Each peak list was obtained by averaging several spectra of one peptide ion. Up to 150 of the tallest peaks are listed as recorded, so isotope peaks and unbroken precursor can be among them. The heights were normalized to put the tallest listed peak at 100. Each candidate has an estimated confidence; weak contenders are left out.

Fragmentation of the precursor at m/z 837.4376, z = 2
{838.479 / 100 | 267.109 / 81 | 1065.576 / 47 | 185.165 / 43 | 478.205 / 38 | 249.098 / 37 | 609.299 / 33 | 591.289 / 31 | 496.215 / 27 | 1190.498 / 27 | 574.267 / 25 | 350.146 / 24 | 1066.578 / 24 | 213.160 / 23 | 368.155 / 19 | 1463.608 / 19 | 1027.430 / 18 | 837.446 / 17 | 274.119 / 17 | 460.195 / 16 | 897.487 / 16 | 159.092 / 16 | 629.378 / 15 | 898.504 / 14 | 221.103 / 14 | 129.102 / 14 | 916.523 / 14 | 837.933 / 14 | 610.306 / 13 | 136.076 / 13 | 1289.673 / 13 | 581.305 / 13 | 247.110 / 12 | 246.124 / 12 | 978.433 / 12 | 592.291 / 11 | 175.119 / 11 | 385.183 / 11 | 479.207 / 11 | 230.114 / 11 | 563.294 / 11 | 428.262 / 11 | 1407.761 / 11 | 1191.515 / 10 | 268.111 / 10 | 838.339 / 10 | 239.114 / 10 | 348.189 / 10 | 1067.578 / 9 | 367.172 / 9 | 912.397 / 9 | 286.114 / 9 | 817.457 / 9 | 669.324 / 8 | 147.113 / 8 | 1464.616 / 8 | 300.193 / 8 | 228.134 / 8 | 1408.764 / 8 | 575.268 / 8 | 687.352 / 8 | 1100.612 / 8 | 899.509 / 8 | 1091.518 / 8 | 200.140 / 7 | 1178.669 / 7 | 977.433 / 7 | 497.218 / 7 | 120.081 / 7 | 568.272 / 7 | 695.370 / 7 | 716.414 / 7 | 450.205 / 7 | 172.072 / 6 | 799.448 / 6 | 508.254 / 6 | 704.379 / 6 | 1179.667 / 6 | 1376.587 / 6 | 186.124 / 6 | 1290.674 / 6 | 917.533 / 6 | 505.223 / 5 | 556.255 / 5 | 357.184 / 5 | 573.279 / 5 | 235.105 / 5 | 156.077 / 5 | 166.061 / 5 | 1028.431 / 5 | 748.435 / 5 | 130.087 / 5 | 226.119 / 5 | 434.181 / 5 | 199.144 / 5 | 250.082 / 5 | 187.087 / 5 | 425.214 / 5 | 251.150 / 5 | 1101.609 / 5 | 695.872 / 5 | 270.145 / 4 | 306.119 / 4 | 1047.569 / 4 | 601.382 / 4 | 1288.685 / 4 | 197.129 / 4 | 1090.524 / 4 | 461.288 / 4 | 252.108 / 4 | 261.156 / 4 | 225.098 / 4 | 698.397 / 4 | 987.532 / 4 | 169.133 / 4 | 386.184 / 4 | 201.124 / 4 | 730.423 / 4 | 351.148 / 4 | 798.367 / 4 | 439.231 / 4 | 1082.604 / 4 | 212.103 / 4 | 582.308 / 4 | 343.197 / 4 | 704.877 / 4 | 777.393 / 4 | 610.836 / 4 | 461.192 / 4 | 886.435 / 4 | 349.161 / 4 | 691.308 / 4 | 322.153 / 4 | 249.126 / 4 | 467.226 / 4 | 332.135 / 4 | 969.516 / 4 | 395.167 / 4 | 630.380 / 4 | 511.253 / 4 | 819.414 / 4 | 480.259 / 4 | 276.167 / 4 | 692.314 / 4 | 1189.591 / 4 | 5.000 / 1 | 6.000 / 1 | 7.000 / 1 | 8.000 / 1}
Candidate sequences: {"EHTQLPAPLLHSTVM": 0.99}
Elemental formula: C74H120N20O22S | Theoretical neutral mass: 1672.8607 Da | Explained intensity: 47% | Protein: Intermembrane phospholipid transport system ATP-binding protein MlaF (mlaF, P63386) | Position in protein: 112-126
Explained peaks:
  201.124 internal TV
  212.103 internal TQ-H2O
  225.098 internal HS
  230.114 internal TQ
  239.114 a2
  249.098 b2-H2O
  249.126 y2
  251.150 internal LH
  267.109 b2
  268.111 b2 iso1
  343.197 internal TQL
  349.161 internal HTQ-H2O
  350.146 b3-H2O
  351.148 b3-H2O iso1
  367.172 internal HTQ
  368.155 b3
  425.214 internal HSTV
  439.231 internal LHST
  461.288 internal PLLH
  478.205 b4-H2O
  479.207 b4-H2O iso1
  480.259 internal HTQL
  496.215 b4
  497.218 b4 iso1
  556.255 y5-H2O
  574.267 y5
  575.268 y5 iso1
  581.305 a5
  582.308 a5 iso1
  591.289 b5-H2O
  592.291 b5-H2O iso1
  609.299 b5
  610.306 b5 iso1
  629.378 internal PAPLLH
  630.380 internal PAPLLH iso1
  687.352 y6
  704.379 y13^2
  704.877 y13^2 iso1
  777.393 b7
  837.446 p^2
  897.487 y8
  898.504 y8 iso1
  899.509 y8 iso2
  969.516 b9-H2O
  987.532 b9
  1047.569 y10-H2O
  1065.576 y10
  1066.578 y10 iso1
  1067.578 y10 iso2
  1082.604 b10-H2O
  1100.612 b10
  1101.609 b10 iso1
  1178.669 y11
  1179.667 y11 iso1
  1407.761 y13
  1408.764 y13 iso1

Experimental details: Sample source (organism): Escherichia coli. The experiment used HCD for fragmentation.